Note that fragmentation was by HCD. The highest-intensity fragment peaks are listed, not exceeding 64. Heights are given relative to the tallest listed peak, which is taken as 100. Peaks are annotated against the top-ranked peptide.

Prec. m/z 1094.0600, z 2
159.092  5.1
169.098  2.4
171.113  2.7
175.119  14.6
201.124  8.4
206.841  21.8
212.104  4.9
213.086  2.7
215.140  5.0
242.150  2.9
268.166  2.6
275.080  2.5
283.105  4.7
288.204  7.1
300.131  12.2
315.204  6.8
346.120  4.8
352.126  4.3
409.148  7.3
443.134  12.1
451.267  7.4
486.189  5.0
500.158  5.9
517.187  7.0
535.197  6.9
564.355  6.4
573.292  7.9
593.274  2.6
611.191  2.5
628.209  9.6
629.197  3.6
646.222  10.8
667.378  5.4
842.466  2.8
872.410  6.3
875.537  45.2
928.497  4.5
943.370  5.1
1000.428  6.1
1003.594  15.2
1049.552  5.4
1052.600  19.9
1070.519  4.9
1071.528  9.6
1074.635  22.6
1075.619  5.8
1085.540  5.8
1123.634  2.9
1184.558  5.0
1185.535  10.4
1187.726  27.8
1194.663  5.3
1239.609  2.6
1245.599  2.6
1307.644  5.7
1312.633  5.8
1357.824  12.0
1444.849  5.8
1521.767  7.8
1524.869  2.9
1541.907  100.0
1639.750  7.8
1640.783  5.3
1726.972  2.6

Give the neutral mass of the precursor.
The value is 2186.105 Da, the product of (m/z − 1.00728) and 2.

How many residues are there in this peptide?
21 amino acid residues.

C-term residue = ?
Arginine [R].

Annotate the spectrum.
mz,ion
175.119,y(1) +R
288.204,y(2) +L
451.267,y(3) +Y
564.355,y(4) +L
875.537,y(7) +PTL
1003.594,y(8) +Q
1074.635,y(9) +A
1187.726,y(10) +L
1357.824,y(12) +GI
1444.849,y(13) +S
1541.907,y(14) +P
1726.972,y(16) +GQ
646.222,b(7)
1000.428,b(11)
1524.869,y(14)-NH3
283.105,b(4)-H2O
443.134,b(5)-H2O
500.158,b(6)-H2O
628.209,b(7)-H2O
629.197,b(7)-NH3
1085.540,parent-NH3^2+
171.113,GI internal
215.140,TL internal
275.080,GGC[Carbamidomethyl] internal
346.120,C[Carbamidomethyl]GQ internal

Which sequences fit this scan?
EGGGC[Carbamidomethyl]GQPSGILAQPTLLYLR
Est. probability: 99%

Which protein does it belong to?
DNA-dependent protein kinase catalytic subunit (PRKDC, P78527), residues 1225 to 1245.